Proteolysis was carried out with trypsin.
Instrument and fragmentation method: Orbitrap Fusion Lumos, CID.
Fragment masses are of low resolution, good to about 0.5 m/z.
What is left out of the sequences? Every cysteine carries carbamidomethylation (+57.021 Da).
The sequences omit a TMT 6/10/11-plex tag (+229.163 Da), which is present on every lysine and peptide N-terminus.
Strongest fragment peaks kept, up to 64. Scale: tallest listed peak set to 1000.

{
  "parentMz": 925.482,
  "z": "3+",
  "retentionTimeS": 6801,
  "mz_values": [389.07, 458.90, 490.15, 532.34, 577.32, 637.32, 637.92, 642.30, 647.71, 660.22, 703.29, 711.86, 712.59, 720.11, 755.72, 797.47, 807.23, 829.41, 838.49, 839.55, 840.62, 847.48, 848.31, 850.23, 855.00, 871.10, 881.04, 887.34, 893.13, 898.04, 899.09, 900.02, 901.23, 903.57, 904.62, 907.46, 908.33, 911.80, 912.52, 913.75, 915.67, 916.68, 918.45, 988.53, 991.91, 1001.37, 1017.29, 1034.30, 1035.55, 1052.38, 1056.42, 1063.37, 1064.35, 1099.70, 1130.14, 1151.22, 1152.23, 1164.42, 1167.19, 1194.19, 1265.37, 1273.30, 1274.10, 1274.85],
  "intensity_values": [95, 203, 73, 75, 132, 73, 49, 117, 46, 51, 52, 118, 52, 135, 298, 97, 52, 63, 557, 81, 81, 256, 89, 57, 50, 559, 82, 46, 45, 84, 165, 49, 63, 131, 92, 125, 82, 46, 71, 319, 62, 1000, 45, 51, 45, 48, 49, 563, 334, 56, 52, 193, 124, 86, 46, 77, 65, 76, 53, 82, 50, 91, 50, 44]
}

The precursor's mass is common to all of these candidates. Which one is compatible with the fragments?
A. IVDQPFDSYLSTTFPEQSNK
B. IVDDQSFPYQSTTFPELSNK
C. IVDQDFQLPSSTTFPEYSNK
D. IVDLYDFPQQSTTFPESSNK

B fits best. Matches (b and y ions) = 3 for A, 13 for B, 4 for C and 5 for D.

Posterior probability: 99%
Annotated peaks: 458.90 -> y6++ | 490.15 -> y2 | 532.34 -> y7++ | 577.32 -> y3 | 711.86 -> b10++ | 755.72 -> b11++ | 847.48 -> b13-H2O++ | 871.10 -> y13++ | 887.34 -> b6 | 916.68 -> y6 | 1034.30 -> b7 | 1063.37 -> y7 | 1064.35 -> y7 isotope | 1099.70 -> b17++ | 1164.42 -> y8 | 1167.19 -> y18++